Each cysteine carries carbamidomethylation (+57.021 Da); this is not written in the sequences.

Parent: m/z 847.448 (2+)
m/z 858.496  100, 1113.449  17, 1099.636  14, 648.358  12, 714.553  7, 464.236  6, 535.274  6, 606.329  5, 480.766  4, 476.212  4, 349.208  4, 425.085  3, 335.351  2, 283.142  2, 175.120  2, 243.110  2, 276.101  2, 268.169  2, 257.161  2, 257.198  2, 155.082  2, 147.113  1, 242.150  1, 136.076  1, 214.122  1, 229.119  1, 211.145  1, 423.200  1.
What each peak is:
- 147.113: y1 +K
- 349.208: y3 +TT
- 464.236: y4 +D
- 535.274: y5 +A
- 648.358: y6 +L
- 858.496: y8 +PI
- 1099.636: y10 +QI
- 211.145: int. IP
- 242.150: int. QI
- 276.101: int. M[Oxidation]Q
- 136.076: imm. Y
Proposed peptides:
1. GGLGYM[Oxidation]QIPILADTTK: high, 90%
Mods: oxidation on M6 | Calculated monoisotopic mass: 1692.8757 Da | Share of listed intensity explained: 72% | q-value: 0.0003 | Protein: thioredoxin-dependent peroxiredoxin (CHLRE_17g743897v5, A0A2K3CRX7) | Protein positions: 165-180 | Organism: Chlamydomonas reinhardtii | Observed mass: 1692.881 Da | Order not fixed by the main ion series: G1-M6, Q7-I8, P9-I10

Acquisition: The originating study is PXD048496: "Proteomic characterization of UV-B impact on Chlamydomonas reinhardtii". The sample derives from Chlamydomonas reinhardtii. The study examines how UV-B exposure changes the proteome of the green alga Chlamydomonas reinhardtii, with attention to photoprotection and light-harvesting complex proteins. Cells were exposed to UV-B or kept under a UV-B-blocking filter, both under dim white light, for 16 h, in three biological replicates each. Recorded for this sample: material: cells, membrane-enriched pellet; treatment: UV-B; time: 16 h; medium: High Salt Medium. Protein digestion was performed with trypsin. MS/MS acquired on Q Exactive HF.